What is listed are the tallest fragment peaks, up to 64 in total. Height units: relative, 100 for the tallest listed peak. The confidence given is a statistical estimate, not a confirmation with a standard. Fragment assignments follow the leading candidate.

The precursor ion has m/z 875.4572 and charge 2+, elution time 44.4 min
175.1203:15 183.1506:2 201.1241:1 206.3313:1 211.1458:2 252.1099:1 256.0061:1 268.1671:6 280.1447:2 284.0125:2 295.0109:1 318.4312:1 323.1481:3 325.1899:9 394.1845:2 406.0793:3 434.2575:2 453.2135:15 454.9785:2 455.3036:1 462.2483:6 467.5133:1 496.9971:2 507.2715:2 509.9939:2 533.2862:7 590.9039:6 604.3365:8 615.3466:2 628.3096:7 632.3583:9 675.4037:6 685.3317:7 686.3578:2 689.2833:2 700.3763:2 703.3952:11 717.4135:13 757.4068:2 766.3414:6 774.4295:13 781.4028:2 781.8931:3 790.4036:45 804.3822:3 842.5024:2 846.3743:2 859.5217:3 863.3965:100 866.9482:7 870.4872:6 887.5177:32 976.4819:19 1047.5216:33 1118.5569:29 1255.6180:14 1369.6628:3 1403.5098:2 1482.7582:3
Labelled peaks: y1+ (175.1203), int LP-CO (183.1506), int LP (211.1458), int NH (252.1099), b3+ (268.1671), int HAA (280.1447), int NHA (323.1481), int PLN (325.1899), int NHAA (394.1845), y3+ (453.2135), int PLNH (462.2483), int PLNHA (533.2862), y11++ (628.3096), b6+ (632.3583), a7+ (675.4037), y12++ (685.3317), int PPTDYD (689.2833), b7+ (703.3952), b8-NH3+ (757.4068), y6+ (766.3414), b8+ (774.4295), y14-H2O++ (781.4028), y14-NH3++ (781.8931), y14++ (790.4036), y7-NH3+ (846.3743), a9+ (859.5217), y7+ (863.3965), precursor-NH3++ (866.9482), b9-NH3+ (870.4872), b9+ (887.5177), y8+ (976.4819), y9+ (1047.5216), y10+ (1118.5569), y11+ (1255.6180), y12+ (1369.6628), y13+ (1482.7582)
Leading candidate: GLPLNHAALPPTDYDR, probability 0.99
Elemental formula: C78H120N22O24 | Calculated monoisotopic mass: 1748.8846 Da | Precursor mass error: +8.7 ppm | From protein: Nuclear receptor subfamily 5 group A member 2 (NR5A2, O00482) | Organism: Homo sapiens | Measured neutral mass: 1748.900 Da | Residues whose order the peaks leave open: G1-L2, P11-D13, Y14-D15

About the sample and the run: The sample derives from Homo sapiens. Proteolysis: trypsin. The technique used to fragment the peptides was HCD.